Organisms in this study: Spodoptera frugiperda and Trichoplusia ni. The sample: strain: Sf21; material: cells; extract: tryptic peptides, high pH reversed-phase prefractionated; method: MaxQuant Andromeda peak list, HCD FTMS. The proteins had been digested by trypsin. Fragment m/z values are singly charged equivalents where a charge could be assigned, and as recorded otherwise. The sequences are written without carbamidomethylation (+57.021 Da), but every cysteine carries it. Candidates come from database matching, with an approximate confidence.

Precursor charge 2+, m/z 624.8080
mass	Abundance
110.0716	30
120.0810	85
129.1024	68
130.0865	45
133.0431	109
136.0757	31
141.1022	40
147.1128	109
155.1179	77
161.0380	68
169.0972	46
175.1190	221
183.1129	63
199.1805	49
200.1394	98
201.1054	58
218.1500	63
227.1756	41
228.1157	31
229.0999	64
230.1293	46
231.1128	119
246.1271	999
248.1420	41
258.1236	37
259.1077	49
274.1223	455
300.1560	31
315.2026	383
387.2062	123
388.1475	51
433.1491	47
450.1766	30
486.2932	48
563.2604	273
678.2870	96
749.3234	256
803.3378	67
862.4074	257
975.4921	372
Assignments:
175.12	y1
450.18	y3
563.26	y4
678.29	y5
749.32	y6
862.41	y7
975.49	y8
274.12	b2
387.21	b3
433.15	y3-NH3
133.04	a1
246.13	a2
199.18	int IL-CO
227.18	int IL
300.16	int LAD
Assignment: CILLADLCDR
How sure: confident, 99%
Close rivals: none found
PTMs: only the fixed ones | Molecular formula: C51H89N15O17S2 | Precursor mass error: +1.0 ppm | Bonds covered: 7 of 9 | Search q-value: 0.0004 | Neutral mass: 1247.601 Da | Termini: one end was not made by the enzyme